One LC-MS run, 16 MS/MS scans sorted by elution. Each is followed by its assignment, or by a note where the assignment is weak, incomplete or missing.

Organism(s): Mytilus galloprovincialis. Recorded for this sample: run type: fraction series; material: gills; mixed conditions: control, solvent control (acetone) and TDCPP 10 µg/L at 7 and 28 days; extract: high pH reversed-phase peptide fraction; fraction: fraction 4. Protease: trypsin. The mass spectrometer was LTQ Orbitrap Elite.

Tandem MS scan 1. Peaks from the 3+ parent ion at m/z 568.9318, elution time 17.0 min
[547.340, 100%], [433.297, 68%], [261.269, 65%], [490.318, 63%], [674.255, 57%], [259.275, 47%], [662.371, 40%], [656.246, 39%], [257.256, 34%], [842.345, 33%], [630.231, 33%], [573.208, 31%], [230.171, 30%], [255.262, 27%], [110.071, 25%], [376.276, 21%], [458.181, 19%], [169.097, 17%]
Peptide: C(cam)TSHSTPANSDGGGK(tmt)
Match probability: 0.99
Chemical formula: C64[13C]4H110N21[15N]O27S | Protein: Uncharacterized protein (MGAL_10B030133, A0A8B6GHG6) | Measured neutral mass: 1703.774 Da
Peak assignments: 547.340: y4, 433.297: y2, 490.318: y3, 674.255: b6, 662.371: y5, 656.246: b6-H2O, 842.345: b8, 573.208: b5, 230.171: intact tag, 110.071: Imm-H, 376.276: y1, 169.097: int PA

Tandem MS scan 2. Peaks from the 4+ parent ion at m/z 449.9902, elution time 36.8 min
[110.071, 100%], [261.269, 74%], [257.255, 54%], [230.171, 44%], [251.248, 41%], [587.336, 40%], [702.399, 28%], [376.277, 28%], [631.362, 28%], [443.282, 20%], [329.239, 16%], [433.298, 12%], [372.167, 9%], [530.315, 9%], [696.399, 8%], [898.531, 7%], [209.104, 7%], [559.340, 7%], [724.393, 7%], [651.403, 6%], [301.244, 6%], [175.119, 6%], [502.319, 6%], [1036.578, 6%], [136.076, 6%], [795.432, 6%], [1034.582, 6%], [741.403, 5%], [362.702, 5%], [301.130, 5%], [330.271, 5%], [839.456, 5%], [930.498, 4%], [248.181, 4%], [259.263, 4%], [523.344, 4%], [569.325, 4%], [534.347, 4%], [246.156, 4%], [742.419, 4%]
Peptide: (tmt)-VNSGHAYHAD(-h2o)TGK(tmt)
Match probability: 0.75
Could also be: (tmt)-VNSGHAYHADT(-h2o)GK(tmt) 0.15
Localization is not certain.
Measured neutral mass: 1795.932 Da
Peak assignments for the first candidate: 110.071: Imm-H, 230.171: intact tag, 587.336: b4, 702.399: y5, 376.277: y1, 631.362: y4, 443.282: b2, 329.239: b1, 433.298: y2, 372.167: int HAY, 530.315: b3, 696.399: a5, 209.104: int HA, 559.340: a4, 724.393: b5, 301.244: a1, 502.319: a3, 136.076: Imm-Y, 795.432: b6, 362.702: b5++, 301.130: int YH, 839.456: y6, 569.325: b4-H2O, 534.347: y3

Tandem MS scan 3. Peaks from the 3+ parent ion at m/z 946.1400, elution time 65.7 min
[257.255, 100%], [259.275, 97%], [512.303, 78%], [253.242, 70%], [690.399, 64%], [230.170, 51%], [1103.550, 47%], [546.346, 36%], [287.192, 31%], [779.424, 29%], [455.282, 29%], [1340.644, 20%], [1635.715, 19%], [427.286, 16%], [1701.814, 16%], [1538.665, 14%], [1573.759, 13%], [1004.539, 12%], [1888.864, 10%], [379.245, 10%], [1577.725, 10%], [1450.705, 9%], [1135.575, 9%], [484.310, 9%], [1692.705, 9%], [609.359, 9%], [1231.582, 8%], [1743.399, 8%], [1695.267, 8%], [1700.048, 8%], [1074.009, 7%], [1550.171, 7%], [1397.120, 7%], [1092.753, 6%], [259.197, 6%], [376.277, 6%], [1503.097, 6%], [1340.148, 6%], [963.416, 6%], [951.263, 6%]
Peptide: (tmt)-GPAGPP(ox)GPAGMQGEAGRP(ox)GQDGSP(ox)GK(tmt)
Match probability: 0.40
Measured neutral mass: 2835.398 Da
Peak assignments: 512.303: b4, 690.399: y5, 230.170: intact tag, 1103.550: y9, 546.346: y3, 287.192: b1, 779.424: b7, 455.282: b3, 427.286: a3, 1701.814: y15, 1573.759: y14, 1004.539: b10, 1135.575: b11, 484.310: a4, 609.359: b5, 1074.009: b21++, 259.197: a1, 376.277: y1

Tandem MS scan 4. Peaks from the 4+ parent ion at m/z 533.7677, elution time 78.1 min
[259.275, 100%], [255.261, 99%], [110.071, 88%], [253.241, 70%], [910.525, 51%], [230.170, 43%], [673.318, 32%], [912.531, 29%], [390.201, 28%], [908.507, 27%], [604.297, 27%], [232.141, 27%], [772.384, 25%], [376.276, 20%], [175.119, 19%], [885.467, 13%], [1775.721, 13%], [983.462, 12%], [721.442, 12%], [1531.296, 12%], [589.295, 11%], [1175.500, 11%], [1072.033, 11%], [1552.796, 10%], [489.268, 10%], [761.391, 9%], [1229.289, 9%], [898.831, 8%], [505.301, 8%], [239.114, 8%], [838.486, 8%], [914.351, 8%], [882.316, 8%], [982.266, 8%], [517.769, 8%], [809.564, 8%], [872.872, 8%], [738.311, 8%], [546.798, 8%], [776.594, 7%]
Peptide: (tmt)-C(cam)VDS(-h2o)VLHQQQHEIDGR
Match probability: 0.90
Chemical formula: C86[13C]4H143N28[15N]O29S | Protein: RNA-binding protein Musashi (MGAL_10B071074, A0A8B6E2E1) | Measured neutral mass: 2131.042 Da
Peak assignments: 110.071: Imm-H, 230.170: intact tag, 673.318: b4, 390.201: b1, 604.297: b3, 232.141: y2, 772.384: b5, 175.119: y1, 885.467: b6, 589.295: y5, 489.268: b2

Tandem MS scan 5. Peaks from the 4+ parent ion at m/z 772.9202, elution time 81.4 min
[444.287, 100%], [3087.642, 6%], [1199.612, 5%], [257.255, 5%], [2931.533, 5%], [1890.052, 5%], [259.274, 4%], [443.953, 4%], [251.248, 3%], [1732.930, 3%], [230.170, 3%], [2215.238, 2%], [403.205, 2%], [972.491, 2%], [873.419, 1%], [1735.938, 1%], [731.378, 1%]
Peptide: (tmt)-VSAEDK(tmt)GTGNK(tmt)N(deam)NIVIQNDNNR
Match probability: 0.45
Could also be: (tmt)-VSAEDK(tmt)GTGN(deam)K(tmt)NNIVIQNDNNR 0.10
Localization is not certain.
Measured neutral mass: 3087.652 Da
Peak assignments for the first candidate: 1199.612: y10, 1890.052: b12, 230.170: intact tag, 403.205: y3, 972.491: y8, 873.419: y7, 731.378: b5

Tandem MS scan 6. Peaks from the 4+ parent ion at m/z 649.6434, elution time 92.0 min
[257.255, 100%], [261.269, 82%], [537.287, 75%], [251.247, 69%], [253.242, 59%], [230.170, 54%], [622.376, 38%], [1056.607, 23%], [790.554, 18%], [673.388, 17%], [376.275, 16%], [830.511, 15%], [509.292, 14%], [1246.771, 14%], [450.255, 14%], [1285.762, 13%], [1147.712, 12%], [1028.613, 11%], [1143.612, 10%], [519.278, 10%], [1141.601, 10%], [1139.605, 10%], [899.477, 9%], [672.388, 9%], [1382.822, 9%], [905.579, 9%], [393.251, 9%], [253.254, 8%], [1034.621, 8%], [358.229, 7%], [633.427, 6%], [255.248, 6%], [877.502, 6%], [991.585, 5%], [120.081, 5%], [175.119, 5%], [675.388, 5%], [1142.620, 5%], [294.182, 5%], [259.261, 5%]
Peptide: (tmt)-QK(tmt)DPEPPVVIEN(deam)GK(tmt)K(tmt)
Match probability: 0.99
Chemical formula: C106[13C]16H203N23[15N]4O33 | Protein: Rieske domain-containing protein (MGAL_10B086507, A0A8B6CDT6) | Measured neutral mass: 2594.544 Da
Peak assignments: 230.170: intact tag, 1056.607: b5, 790.554: y3, 376.275: y1, 830.511: b3, 1246.771: y7, 1147.712: y6, 1028.613: a5, 905.579: y4, 1034.621: y5, 358.229: b1, 675.388: b8++

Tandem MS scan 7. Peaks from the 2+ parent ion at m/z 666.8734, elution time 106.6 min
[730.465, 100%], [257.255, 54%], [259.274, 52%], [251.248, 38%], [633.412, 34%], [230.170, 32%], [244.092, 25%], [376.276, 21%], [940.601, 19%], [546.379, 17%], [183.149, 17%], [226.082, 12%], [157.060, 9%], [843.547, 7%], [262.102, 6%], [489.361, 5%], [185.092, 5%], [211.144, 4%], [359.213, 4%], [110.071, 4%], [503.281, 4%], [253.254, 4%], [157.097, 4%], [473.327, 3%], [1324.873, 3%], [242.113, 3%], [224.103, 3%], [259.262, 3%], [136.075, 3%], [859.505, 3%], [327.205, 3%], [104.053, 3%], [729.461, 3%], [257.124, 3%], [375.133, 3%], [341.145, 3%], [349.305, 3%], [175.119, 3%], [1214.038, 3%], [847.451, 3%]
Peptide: SSSMPLPSGLK(tmt)
Match probability: 0.99
Chemical formula: C55[13C]4H102N13[15N]O18S | Protein: RRM domain-containing protein (MGAL_10B088761, A0A8B6H7K9) | Measured neutral mass: 1331.732 Da
Peak assignments: 730.465: y5, 633.412: y4, 230.170: intact tag, 244.092: b3-H2O, 376.276: y1, 940.601: y7, 546.379: y3, 183.149: int PL-CO, 157.060: b2-H2O, 843.547: y6, 262.102: b3, 489.361: y2, 185.092: int PS, 211.144: int PL, 157.097: int PS-CO, 242.113: int PSG, 224.103: int PSG-H2O, 104.053: Imm-M, 375.133: b4-H2O

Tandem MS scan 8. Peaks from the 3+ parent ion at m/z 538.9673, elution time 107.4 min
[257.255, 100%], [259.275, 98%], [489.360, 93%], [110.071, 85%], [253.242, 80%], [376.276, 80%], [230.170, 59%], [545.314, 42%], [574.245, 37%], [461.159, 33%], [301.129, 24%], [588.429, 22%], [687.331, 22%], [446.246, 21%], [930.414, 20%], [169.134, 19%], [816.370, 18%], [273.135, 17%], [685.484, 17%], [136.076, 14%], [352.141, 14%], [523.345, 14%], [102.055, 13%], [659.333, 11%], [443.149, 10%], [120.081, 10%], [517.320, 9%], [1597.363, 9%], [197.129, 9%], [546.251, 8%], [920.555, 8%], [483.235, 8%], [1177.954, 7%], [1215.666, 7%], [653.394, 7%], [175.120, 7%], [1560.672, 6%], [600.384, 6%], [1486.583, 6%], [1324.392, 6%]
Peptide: HYC(cam)IIENPVLK(tmt)
Match probability: 0.99
Chemical formula: C71[13C]4H120N17[15N]O19S | Protein: Major vault protein (MGAL_10B062589, A0A8B6C847) | Measured neutral mass: 1613.880 Da
Peak assignments: 489.360: y2, 110.071: Imm-H, 376.276: y1, 230.170: intact tag, 574.245: b4, 461.159: b3, 301.129: b2, 588.429: y3, 687.331: b5, 930.414: b7, 169.134: int PV-CO, 816.370: b6, 273.135: a2, 685.484: y4, 136.076: Imm-Y, 102.055: Imm-E, 659.333: a5, 443.149: b3-H2O, 197.129: int PV, 546.251: a4

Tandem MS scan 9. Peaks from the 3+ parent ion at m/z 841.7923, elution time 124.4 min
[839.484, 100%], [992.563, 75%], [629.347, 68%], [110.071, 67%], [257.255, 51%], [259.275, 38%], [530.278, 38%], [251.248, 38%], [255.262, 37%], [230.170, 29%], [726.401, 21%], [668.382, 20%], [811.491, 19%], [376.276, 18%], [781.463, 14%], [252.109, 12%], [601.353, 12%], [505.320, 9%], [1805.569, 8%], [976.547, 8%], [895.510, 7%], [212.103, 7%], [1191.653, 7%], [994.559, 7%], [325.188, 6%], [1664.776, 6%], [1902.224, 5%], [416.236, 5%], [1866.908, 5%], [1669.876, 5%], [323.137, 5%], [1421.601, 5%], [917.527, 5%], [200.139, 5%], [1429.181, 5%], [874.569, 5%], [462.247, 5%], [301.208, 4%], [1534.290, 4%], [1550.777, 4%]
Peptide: (tmt)-AN(deam)NVPIHNLEAQPNLYEK(tmt)
Match probability: 0.90
Could also be: (tmt)-ANN(deam)VPIHNLEAQPNLYEK(tmt) 0.10
Localization is not certain.
Chemical formula: C107[13C]8H181N27[15N]2O34 | Protein: Transporter (MGAL_10B032290, A0A8B6HIQ2) | Measured neutral mass: 2522.355 Da
Peak assignments for the first candidate: 839.484: b6, 992.563: y6, 629.347: b4, 110.071: Imm-H, 530.278: b3, 230.170: intact tag, 726.401: b5, 668.382: y3, 811.491: a6, 376.276: y1, 781.463: y4, 252.109: int HN, 601.353: a4, 505.320: y2, 976.547: b7, 895.510: y5, 212.103: int PN, 1191.653: y8, 325.188: int PNL, 416.236: b2, 462.247: int PIHN, 301.208: b1

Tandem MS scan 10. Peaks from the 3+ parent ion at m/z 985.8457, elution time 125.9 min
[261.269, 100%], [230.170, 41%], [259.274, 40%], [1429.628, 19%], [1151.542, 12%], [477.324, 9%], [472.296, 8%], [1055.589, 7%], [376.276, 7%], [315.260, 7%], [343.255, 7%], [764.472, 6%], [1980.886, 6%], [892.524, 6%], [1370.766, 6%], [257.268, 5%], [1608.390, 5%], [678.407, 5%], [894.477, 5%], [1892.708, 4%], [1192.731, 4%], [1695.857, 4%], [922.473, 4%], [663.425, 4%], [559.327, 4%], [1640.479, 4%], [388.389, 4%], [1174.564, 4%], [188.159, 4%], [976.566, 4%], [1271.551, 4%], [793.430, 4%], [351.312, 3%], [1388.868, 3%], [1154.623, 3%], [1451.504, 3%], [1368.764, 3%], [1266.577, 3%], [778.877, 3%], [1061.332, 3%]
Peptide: (tmt)-IESFSENDYDK(tmt)NYQTSVTK(tmt)
Match probability: 0.75
Measured neutral mass: 2954.515 Da
Peak assignments: 230.170: intact tag, 1429.628: b10, 1151.542: b8, 477.324: y2, 472.296: b2, 1055.589: y7, 376.276: y1, 315.260: a1, 343.255: b1, 764.472: y5, 892.524: y6, 894.477: y11-NH3++, 922.473: b6, 663.425: y4, 559.327: b3, 793.430: b5

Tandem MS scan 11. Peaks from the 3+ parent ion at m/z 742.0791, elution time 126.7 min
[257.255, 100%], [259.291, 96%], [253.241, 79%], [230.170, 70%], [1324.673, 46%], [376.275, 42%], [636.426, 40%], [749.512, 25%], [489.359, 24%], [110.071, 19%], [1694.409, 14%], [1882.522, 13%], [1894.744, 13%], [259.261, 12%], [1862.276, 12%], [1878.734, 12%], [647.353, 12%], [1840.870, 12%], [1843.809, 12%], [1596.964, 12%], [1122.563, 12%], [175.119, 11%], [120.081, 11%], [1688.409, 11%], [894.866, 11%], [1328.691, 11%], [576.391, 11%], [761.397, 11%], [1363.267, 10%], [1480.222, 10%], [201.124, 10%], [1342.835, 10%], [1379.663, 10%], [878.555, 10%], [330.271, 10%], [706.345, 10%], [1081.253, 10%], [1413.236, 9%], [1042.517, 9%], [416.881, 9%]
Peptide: SSDK(tmt)NQTLNEELFLK(tmt)
Match probability: 0.99
Chemical formula: C92[13C]8H164N22[15N]2O32 | Measured neutral mass: 2223.215 Da
Peak assignments: 230.170: intact tag, 376.275: y1, 636.426: y3, 749.512: y4, 489.359: y2, 647.353: b4, 120.081: Imm-F, 761.397: b5, 878.555: y5

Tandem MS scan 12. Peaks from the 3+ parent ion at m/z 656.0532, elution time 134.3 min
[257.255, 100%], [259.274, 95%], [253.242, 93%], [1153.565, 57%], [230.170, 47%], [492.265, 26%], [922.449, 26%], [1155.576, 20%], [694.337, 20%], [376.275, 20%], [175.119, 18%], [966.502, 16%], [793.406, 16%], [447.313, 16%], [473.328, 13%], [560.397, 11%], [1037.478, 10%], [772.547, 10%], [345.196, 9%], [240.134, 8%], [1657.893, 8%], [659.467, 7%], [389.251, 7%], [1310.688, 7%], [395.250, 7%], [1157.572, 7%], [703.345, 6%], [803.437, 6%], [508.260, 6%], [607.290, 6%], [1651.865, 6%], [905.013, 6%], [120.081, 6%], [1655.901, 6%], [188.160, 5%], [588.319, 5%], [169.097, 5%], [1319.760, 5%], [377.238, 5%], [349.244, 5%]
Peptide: (tmt)-FN(deam)DK(tmt)DDIVIAK(tmt)
Match probability: 0.90
Chemical formula: C81[13C]12H151N16[15N]3O26 | Measured neutral mass: 1965.138 Da
Peak assignments: 230.170: intact tag, 492.265: b2, 376.275: y1, 447.313: y2, 560.397: y3, 772.547: y5, 659.467: y4, 607.290: b3, 120.081: Imm-F, 377.238: b1, 349.244: a1

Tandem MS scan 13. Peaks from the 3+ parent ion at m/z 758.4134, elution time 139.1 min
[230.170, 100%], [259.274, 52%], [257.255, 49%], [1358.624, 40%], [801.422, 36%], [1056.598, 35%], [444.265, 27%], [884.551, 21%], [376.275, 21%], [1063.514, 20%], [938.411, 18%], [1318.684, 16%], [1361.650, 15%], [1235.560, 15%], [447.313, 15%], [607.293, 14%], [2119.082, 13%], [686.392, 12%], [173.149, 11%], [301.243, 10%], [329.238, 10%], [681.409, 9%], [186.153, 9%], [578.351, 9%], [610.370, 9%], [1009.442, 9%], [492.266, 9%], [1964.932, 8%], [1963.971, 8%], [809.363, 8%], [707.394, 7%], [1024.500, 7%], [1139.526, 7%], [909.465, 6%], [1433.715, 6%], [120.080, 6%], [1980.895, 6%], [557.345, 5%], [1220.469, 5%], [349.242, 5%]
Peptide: (tmt)-VDLEDFN(deam)GDK(tmt)AYAK(tmt)
Match probability: 0.90
Chemical formula: C94[13C]12H164N19[15N]3O32 | Measured neutral mass: 2272.218 Da
Peak assignments: 230.170: intact tag, 801.422: b5, 444.265: b2, 376.275: y1, 1063.514: b7, 1235.560: b9, 447.313: y2, 686.392: b4, 301.243: a1, 329.238: b1, 681.409: y4, 610.370: y3, 707.394: int DK(tmt)AY, 120.080: Imm-F, 557.345: b3

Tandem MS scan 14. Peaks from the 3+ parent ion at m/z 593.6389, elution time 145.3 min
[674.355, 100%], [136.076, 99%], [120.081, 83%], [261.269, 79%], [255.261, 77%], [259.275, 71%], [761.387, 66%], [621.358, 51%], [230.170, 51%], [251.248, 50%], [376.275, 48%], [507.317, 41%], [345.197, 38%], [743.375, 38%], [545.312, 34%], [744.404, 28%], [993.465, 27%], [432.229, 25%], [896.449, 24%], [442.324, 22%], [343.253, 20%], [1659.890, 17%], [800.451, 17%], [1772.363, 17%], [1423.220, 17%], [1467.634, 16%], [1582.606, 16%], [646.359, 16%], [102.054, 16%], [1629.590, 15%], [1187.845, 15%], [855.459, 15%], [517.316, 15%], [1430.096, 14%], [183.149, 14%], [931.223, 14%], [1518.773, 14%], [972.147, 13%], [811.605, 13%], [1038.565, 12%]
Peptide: (tmt)-N(deam)SLESYSFNMK(tmt)
Match probability: 0.99
Chemical formula: C73[13C]8H125N15[15N]2O25S | Measured neutral mass: 1777.895 Da
Peak assignments: 674.355: b4, 136.076: Imm-Y, 120.081: Imm-F, 761.387: b5, 621.358: y3, 230.170: intact tag, 376.275: y1, 507.317: y2, 345.197: b1, 743.375: b5-H2O, 545.312: b3, 993.465: b7-H2O, 432.229: b2, 646.359: a4, 102.054: Imm-E, 855.459: y5, 517.316: a3

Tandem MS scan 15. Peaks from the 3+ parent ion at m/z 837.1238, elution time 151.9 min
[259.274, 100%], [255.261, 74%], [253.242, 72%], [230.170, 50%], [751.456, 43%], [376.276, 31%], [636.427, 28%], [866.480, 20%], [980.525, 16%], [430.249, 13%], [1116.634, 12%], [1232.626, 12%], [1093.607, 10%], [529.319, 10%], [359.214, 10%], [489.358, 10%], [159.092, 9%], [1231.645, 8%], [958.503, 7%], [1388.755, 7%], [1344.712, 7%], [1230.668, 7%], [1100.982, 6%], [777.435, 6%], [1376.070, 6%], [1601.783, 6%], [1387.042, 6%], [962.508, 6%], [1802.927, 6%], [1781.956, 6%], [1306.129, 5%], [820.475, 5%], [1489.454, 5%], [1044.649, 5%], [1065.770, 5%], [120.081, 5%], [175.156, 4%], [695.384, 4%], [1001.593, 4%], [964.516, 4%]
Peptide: (tmt)-EAVK(tmt)DDNWLNN(deam)DFIK(tmt)
Match probability: 0.99
Chemical formula: C105[13C]12H180N23[15N]3O34 | Protein: Malate dehydrogenase (MGAL_10B049307, Q3S892) | Measured neutral mass: 2508.350 Da
Peak assignments: 230.170: intact tag, 751.456: y4, 376.276: y1, 636.427: y3, 866.480: y5, 980.525: y6, 430.249: b2, 1116.634: b6, 1093.607: y7, 529.319: b3, 359.214: b1, 489.358: y2, 159.092: Imm-W, 1230.668: b7, 962.508: y6-H2O, 120.081: Imm-F, 1001.593: b5

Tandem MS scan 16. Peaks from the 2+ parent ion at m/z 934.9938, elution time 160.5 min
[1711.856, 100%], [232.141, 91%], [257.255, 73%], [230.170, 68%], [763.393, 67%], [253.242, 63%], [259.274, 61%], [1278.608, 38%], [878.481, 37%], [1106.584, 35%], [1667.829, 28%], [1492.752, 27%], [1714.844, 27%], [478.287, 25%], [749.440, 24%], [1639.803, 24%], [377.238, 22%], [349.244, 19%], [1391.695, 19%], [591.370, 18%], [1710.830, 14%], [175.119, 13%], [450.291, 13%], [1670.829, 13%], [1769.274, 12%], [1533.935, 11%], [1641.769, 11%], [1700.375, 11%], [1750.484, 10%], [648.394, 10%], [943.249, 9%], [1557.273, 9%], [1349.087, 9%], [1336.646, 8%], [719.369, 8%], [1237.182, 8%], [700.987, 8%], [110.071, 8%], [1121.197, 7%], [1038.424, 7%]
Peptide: (tmt)-FTLGTEIDTTTLDGR
Match probability: 0.99
Chemical formula: C78[13C]4H134N19[15N]O29 | Protein: Uncharacterized protein (MGAL_10B036217, A0A8B6EYQ6) | Measured neutral mass: 1867.973 Da
Peak assignments: 232.141: y2, 230.170: intact tag, 763.393: y7, 1278.608: y12, 878.481: b6, 1106.584: b8, 1492.752: y14, 478.287: b2, 749.440: b5, 377.238: b1, 349.244: a1, 1391.695: y13, 591.370: b3, 175.119: y1, 450.291: a2, 648.394: b4